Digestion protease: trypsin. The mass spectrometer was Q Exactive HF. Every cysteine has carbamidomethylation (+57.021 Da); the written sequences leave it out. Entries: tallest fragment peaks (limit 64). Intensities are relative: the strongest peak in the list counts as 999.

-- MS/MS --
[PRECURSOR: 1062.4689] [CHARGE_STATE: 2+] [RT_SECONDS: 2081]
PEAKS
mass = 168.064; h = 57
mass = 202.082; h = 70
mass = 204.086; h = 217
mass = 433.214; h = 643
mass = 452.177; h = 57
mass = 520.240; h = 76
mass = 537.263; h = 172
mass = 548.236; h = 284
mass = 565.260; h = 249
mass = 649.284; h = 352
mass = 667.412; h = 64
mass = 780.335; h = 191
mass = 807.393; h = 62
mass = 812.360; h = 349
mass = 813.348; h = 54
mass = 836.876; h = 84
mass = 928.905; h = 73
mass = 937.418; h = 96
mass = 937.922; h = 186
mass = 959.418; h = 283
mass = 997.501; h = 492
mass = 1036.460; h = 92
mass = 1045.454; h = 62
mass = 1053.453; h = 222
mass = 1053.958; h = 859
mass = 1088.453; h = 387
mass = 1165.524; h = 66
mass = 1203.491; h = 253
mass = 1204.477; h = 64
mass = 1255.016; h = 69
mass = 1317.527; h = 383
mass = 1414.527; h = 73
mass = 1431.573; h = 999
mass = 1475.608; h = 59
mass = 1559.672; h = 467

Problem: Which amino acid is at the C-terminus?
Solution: Arginine (R).

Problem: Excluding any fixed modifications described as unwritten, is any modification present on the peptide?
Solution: No.

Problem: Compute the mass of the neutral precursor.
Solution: Taking the proton mass 1.00728 off the m/z and then multiplying by 2 gives 2122.923 Da.

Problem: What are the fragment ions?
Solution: 202.082 SN internal, 433.214 y4+, 452.177 b4+, 537.263 a5+, 548.236 y5+, 565.260 b5+, 649.284 y6+, 780.335 y13++, 807.393 b7+, 812.360 y7+, 836.876 y14++, 928.905 y16-NH3++, 937.418 y16++, 937.922 y16++ isotope, 959.418 y8+, 1036.460 b9+, 1053.453 prec-H2O++, 1053.958 prec-NH3++, 1088.453 y9+, 1165.524 b10+, 1203.491 y10+, 1317.527 y11+, 1414.527 y12-NH3+, 1431.573 y12+, 1559.672 y13+

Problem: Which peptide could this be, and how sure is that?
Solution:
  YSSNLKNNDEFYTDSNGR [99%]

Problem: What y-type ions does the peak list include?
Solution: y4, y5, y6, y7, y8, y9, y10, y11, y12, y13, y14 and y16.

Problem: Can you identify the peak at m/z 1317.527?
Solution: The peak at m/z 1317.527 is assigned to y11+, which represents the last 11 residues (NDEFYTDSNGR), charge 1+.